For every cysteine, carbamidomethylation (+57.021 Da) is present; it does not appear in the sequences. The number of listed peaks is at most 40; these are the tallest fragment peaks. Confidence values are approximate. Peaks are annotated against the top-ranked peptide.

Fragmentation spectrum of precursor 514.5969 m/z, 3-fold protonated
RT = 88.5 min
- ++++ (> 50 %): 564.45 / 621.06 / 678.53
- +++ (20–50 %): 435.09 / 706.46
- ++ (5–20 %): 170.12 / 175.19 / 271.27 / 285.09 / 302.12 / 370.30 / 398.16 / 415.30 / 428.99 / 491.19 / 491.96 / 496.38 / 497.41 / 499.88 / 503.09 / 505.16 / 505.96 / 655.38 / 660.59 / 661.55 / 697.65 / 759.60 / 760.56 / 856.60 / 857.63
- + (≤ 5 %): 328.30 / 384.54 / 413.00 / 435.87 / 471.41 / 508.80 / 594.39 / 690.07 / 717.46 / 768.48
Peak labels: 564.45: y9 2+ | 621.06: y10 2+ | 678.53: y11 2+ | 655.38: y5 | 302.12: b2 | 415.30: b3 | 768.48: y6 | 508.80: p-H2O 3+ | 328.30: y5 2+
Candidate sequences: {"WDIPVYLHQNEK": 0.90}
Modifications: none; Monoisotopic mass: 1540.7674 Da; Intensity explained: 48%; Bond coverage: 5 of 11; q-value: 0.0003; Species: Bacillus subtilis; Order not shown by the fragments: P4-Y6, H8-K12

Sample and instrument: The sample originates from Bacillus subtilis subsp. subtilis str. 168. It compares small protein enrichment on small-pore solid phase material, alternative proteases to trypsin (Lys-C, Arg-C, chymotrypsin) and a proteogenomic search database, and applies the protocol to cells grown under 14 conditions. Experimental condition: strain: 168 trp+; material: cells; extract: trypsin digest; method: LTQ Orbitrap Elite, CID. Proteins were subjected to digestion with trypsin. Fragmentation technique: CID. Fragment tolerance: 0.5 m/z.